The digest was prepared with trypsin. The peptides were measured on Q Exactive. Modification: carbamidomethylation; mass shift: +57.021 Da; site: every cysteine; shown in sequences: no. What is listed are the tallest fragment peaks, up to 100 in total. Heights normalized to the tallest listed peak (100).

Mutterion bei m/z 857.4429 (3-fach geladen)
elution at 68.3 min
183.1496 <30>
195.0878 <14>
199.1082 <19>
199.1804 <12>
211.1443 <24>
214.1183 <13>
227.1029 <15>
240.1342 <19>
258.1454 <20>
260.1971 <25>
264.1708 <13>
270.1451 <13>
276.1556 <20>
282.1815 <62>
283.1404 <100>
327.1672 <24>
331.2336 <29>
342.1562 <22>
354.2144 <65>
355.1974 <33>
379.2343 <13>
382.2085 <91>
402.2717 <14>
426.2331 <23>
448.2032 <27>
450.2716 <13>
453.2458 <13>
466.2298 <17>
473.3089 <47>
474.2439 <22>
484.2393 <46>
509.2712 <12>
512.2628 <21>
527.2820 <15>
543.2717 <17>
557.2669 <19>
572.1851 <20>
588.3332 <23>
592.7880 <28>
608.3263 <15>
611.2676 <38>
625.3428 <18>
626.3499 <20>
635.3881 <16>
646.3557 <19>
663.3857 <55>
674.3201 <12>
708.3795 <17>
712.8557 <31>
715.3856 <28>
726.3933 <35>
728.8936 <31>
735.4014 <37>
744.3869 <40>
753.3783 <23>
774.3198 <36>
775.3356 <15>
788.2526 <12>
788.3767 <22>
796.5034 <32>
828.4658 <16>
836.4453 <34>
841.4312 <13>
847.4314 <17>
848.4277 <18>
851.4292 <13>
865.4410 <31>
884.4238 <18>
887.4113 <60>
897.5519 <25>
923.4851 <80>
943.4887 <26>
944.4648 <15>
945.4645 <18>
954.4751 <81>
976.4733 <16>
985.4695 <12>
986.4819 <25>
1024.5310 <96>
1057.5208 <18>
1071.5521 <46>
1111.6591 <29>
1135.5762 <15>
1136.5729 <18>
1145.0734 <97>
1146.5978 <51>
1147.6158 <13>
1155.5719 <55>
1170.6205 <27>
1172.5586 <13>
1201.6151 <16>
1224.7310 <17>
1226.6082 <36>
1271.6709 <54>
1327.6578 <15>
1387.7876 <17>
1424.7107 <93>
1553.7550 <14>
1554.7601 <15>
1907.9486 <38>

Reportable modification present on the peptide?
Modifications to report: none.

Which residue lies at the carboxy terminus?
Lysine, written K.

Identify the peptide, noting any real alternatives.
APLPANVPEKEPTAMTSTFDAAALK (high, 99%)

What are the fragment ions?
internal-PL-CO 183.1496 | internal-PT 199.1082 | internal-PL 211.1443 | internal-NV 214.1183 | internal-PE 227.1029 | internal-EK-H2O 240.1342 | internal-EK 258.1454 | y2 260.1971 | b3-H2O 264.1708 | internal-PTA 270.1451 | b3 282.1815 | internal-PAN 283.1404 | y3 331.2336 | internal-PEK 355.1974 | b4 379.2343 | internal-PANV 382.2085 | y4 402.2717 | b5 450.2716 | y5 473.3089 | internal-PEKE 484.2393 | y6 588.3332 | a7 635.3881 | b7-NH3 646.3557 | b7 663.3857 | b14++ 708.3795 | y14++ 712.8557 | y7 735.4014 | y8 836.4453 | y16++ 841.4312 | y9 923.4851 | y18-H2O++ 945.4645 | y18++ 954.4751 | y10 1024.5310 | y22-NH3++ 1136.5729 | y22++ 1145.0734 | y11 1155.5719 | y23++ 1201.6151 | y12 1226.6082 | y13 1327.6578 | y14 1424.7107 | y15 1553.7550 | y15 iso1 1554.7601 | y18 1907.9486
Probably co-isolated: CIHHIVTDHAYIDVTPQGLILR/3 at m/z 857.79, with y7 796.5034 | y8 897.5519 | b8 976.4733 | y11 1224.7310 | y12 1387.7876